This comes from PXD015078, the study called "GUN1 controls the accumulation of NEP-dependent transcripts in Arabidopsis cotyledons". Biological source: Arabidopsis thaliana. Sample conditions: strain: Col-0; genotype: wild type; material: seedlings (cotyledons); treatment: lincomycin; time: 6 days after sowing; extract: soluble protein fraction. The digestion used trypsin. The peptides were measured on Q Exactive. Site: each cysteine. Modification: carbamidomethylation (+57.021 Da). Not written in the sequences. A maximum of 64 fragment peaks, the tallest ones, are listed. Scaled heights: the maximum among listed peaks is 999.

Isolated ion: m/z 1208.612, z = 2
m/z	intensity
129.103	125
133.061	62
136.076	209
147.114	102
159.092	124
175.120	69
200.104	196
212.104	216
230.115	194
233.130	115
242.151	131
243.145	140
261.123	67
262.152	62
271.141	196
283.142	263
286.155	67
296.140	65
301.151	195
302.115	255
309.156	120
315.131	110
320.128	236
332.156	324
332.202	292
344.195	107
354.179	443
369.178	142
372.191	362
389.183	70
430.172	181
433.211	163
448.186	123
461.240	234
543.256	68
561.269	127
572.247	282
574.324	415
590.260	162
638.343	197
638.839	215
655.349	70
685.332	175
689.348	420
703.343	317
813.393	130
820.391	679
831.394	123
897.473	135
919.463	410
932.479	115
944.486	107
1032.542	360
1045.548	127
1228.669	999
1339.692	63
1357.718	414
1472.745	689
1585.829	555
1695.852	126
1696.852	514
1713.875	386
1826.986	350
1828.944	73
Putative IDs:
- AAGATW(diox)IQLDEPVLVMDLEGQK | 90%
Modifications: dioxidation on W6
Elemental formula: C106H170N26O36S
Share of listed intensity explained: 79%
Bonds covered: 16 of 21
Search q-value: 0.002
Annotated peaks:
129.103	125	y1-H2O
133.061	62	n/a
136.076	209	n/a
147.114	102	y1
159.092	124	Imm-W
175.120	69	n/a
200.104	196	b3
212.104	216	internal GAT-H2O
230.115	194	internal GAT
233.130	115	n/a
242.151	131	internal IQ
243.145	140	a4
261.123	67	n/a
262.152	62	n/a
271.141	196	b4
283.142	263	n/a
286.155	67	n/a
296.140	65	n/a
301.151	195	internal AGAT
302.115	255	internal TW(diox)-H2O
309.156	120	n/a
315.131	110	internal EGQ
320.128	236	internal TW(diox)
332.156	324	n/a
332.202	292	n/a
344.195	107	a5
354.179	443	b5-H2O
369.178	142	n/a
372.191	362	b5
389.183	70	n/a
430.172	181	n/a
433.211	163	internal TW(diox)I
448.186	123	internal GATW(diox)
461.240	234	y4
543.256	68	n/a
561.269	127	internal TW(diox)IQ
572.247	282	b6-H2O
574.324	415	y5
590.260	162	b6
638.343	197	n/a
638.839	215	n/a
655.349	70	internal PVLVMD
685.332	175	b7-H2O
689.348	420	y6
703.343	317	b7
813.393	130	b8-H2O
820.391	679	y7
831.394	123	b8
897.473	135	n/a
919.463	410	y8
932.479	115	n/a
944.486	107	b9
1032.542	360	y9
1045.548	127	n/a
1228.669	999	y11
1339.692	63	y12-H2O
1357.718	414	y12
1472.745	689	y13
1585.829	555	y14
1695.852	126	y15-H2O
1696.852	514	y15-NH3
1713.875	386	y15
1826.986	350	y16
1828.944	73	n/a